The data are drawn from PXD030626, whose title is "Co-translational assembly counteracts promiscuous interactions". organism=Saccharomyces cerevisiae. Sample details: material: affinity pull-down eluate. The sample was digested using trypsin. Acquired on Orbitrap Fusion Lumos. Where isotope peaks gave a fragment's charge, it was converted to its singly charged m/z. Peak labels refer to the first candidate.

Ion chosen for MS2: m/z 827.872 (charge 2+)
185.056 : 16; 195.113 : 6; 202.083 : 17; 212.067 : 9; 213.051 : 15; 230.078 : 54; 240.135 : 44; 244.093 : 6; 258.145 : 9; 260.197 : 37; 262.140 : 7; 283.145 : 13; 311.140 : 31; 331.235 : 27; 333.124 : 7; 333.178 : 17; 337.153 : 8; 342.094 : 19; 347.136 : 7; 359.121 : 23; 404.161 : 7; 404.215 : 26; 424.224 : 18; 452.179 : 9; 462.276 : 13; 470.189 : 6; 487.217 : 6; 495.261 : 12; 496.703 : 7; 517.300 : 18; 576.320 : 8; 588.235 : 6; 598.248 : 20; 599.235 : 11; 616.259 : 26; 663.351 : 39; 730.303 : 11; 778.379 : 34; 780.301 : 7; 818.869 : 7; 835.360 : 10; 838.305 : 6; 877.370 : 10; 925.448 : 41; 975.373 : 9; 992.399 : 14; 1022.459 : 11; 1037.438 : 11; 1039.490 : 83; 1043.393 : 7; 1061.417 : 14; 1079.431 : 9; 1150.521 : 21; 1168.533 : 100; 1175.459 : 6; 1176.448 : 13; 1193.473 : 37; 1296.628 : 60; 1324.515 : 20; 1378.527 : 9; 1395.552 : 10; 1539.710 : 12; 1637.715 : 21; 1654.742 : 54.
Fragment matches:
* 260.197 = y2 +IK
* 331.235 = y3 +A
* 462.276 = y4 +M
* 576.320 = y5 +N
* 663.351 = y6 +S
* 778.379 = y7 +D
* 925.448 = y8 +F
* 1039.490 = y9 +N
* 1168.533 = y10 +E
* 1296.628 = y11 +K
* 1539.710 = y13 +NE
* 230.078 = b2 +DN
* 359.121 = b3 +E
* 487.217 = b4 +K
* 616.259 = b5 +E
* 730.303 = b6 +N
* 877.370 = b7 +F
* 992.399 = b8 +D
* 496.703 = b8^2+
* 1079.431 = b9 +S
* 1193.473 = b10 +N
* 1324.515 = b11 +M
* 1395.552 = b12 +A
* 1022.459 = y9-NH3
* 1150.521 = y10-H2O
* 212.067 = b2-H2O
* 213.051 = b2-NH3
* 342.094 = b3-NH3
* 470.189 = b4-NH3
* 598.248 = b5-H2O
* 599.235 = b5-NH3
* 975.373 = b8-NH3
* 1061.417 = b9-H2O
* 1175.459 = b10-H2O
* 1176.448 = b10-NH3
* 588.235 = b10-H2O^2+
* 1378.527 = b12-NH3
* 202.083 = a2
* 818.869 = prec-H2O^2+
* 1654.742 = prec
* 240.135 = int. EK-H2O
* 244.093 = int. NE
* 258.145 = int. EK
* 333.124 = int. SNM
* 404.161 = int. SNMA
Proposed peptides:
#1 DNEKENFDSNMAIK, 0.99
Mods: none
Elemental formula: C68H107N19O27S
Intensity explained: 80%
Species: Saccharomyces cerevisiae
Precursor neutral mass: 1653.729 Da
Stretches of unproven order: I13-K14